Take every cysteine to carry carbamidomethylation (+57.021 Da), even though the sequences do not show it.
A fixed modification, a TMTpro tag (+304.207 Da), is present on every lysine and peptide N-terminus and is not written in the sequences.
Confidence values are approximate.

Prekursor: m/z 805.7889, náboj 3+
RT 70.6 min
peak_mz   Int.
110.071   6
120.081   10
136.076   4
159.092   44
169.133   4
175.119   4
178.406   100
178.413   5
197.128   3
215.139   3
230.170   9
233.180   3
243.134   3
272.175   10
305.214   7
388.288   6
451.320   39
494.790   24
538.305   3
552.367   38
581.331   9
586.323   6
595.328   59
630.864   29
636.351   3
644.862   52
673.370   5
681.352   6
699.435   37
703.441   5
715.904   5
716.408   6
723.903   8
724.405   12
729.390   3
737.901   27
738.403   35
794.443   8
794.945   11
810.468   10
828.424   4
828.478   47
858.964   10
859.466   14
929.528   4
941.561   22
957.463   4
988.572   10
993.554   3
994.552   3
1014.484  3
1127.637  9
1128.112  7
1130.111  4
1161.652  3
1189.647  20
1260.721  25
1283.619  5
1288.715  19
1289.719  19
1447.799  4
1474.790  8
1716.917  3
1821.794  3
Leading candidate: RIEGLDSNVWIEFTK (confidence 0.99)
Precursor error: -0.3 ppm; Matched intensity: 70%; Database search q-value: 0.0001; Taxon: Homo sapiens; Neutral mass: 2414.345 Da
Fragment matches:
ion	m/z
immonium F	120.081
immonium W	159.092
IE-CO internal	215.139
IE internal	243.134
whole tag	305.214
y1	451.320
b6++	494.790
b7++	538.305
y2	552.367
b8-H2O++	586.323
b8++	595.328
b9-NH3++	636.351
b9++	644.862
y3	699.435
b3	703.441
b10-NH3++	729.390
b10++	737.901
b10++ isotope	738.403
b11++	794.443
b11++ isotope	794.945
y4-H2O	810.468
y4	828.478
b12++	858.964
b12++ isotope	859.466
y5	941.561
b6	988.572
y6	1127.637
a8	1161.652
b8	1189.647
a9	1260.721
b9	1288.715
b9 isotope	1289.719
b10	1474.790
b12	1716.917

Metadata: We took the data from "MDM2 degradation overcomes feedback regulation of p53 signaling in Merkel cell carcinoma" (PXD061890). The sample analysed here came from Homo sapiens. Proteolytic enzyme: trypsin. Acquired on Orbitrap Fusion Lumos with HCD.